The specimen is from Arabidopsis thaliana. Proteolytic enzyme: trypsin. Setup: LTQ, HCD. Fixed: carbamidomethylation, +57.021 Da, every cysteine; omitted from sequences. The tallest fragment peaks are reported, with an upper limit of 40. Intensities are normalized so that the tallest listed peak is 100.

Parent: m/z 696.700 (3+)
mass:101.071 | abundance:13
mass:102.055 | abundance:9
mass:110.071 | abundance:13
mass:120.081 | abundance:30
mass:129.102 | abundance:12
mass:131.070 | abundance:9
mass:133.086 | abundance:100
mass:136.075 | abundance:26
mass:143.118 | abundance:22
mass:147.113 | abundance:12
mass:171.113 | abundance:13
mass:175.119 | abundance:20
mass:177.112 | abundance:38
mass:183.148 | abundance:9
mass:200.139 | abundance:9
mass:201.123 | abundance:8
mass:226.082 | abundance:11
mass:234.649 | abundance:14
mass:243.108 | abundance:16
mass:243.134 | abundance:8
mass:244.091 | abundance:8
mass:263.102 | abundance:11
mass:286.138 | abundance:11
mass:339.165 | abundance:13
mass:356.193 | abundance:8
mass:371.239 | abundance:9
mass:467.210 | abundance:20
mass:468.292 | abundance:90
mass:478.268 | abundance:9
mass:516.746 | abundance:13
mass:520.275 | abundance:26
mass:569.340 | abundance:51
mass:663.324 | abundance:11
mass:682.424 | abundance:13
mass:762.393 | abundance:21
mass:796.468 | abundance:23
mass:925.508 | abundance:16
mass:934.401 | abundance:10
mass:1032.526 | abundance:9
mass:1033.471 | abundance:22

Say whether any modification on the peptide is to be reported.
Nope.

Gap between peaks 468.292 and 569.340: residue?
The difference is 101.048, which corresponds to threonine (T), residue mass 101.048.

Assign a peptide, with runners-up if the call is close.
QNLAGQHSDVLENLTPPVR
Chance of being right: 99%

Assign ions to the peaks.
175.119	y1
371.239	y3
468.292	y4
234.649	y4++
569.340	y5
682.424	y6
796.468	y7
925.508	y8
243.108	b2
356.193	b3
226.082	b2-NH3
339.165	b3-NH3
934.401	b9-NH3
467.210	b9-H2O++
1033.471	b10-NH3
516.746	b10-H2O++
101.071	a1
243.134	internal LE
244.091	internal EN
102.055	imm. E
110.071	imm. H

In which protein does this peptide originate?
Nucleosome assembly protein 1;2 (NAP1;2, Q9ZUP3), residues 34 to 52; it is shared, with other genes numbering 3.

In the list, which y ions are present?
y1, y3, y4, y5, y6, y7 and y8.